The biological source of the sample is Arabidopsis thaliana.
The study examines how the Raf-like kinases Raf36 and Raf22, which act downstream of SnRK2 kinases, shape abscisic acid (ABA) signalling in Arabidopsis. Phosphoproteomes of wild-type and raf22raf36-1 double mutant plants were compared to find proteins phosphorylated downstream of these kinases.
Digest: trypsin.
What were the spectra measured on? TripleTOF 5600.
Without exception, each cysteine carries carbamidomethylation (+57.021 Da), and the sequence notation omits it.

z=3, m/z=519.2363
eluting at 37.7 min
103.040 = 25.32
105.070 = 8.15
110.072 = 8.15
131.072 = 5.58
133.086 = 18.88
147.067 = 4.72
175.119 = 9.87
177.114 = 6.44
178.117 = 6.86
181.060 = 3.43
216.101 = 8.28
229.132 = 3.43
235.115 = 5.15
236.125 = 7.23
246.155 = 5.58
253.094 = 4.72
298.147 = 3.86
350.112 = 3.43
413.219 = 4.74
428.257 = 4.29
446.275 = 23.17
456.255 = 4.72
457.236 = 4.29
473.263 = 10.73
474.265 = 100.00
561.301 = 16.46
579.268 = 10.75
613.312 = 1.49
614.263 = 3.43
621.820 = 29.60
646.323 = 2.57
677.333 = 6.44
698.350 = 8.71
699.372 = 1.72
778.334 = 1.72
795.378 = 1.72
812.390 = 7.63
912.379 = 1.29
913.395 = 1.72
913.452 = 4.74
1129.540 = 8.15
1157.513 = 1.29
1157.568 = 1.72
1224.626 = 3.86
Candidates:
- SQLS[Phospho]FTNHDSLAR (high, 99%)
PTMs: phosphorylation on S4
Molecular formula: C62H99N20O25P
Explained intensity: 37%
Bonds covered: 9 of 12
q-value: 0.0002
Residues the ladder does not order: S1-Q2, S4-F5, S10-L11
Assignments: y11-H3PO4(2+) = 621.820, y4 = 446.275, y5 = 561.301, y1 = 175.119, y6 = 698.350, b2 = 216.101, imm. H = 110.072, y10-H3PO4 = 1129.540, y7 = 812.390, y2 = 246.155, y8 = 913.452, y4-H2O = 428.257, y8(2+) = 457.236, y2-NH3 = 229.132, y10(2+) = 614.263, b6-H3PO4 = 646.323, y7-NH3 = 795.378